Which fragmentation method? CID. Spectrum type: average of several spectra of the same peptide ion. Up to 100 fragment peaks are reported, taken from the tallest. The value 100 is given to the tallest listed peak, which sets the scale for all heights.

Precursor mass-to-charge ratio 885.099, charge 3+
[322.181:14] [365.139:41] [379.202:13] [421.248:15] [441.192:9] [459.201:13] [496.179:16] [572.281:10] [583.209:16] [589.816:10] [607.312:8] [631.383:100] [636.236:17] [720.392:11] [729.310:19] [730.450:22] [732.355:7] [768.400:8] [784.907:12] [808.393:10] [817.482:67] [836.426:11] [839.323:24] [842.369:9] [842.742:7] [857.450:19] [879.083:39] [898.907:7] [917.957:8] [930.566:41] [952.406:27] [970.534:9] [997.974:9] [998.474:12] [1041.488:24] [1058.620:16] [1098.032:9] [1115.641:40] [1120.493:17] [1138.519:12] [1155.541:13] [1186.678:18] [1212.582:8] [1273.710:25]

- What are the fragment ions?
  322.181: y2, 379.202: y3, 607.312: y5, 720.392: y6, 857.450: y7, 970.534: y8, 589.816: y10^2, 836.426: y14^2, 917.957: y15^2, 997.974: y16^2, 1041.488: y17^2, 1098.032: y18^2, 1155.541: y19^2, 808.393: y20^3, 459.201: b4, 572.281: b5, 842.369: b14^2, 898.907: b15^2, 441.192: b4-18, 729.310: b12-18^2, 879.083: precursor-18^3, 998.474: y16^2 13C

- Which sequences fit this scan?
  ETLDLSC[Carbamidomethyl]YHNLEAHLHLLDGFR
Probability correct: 99%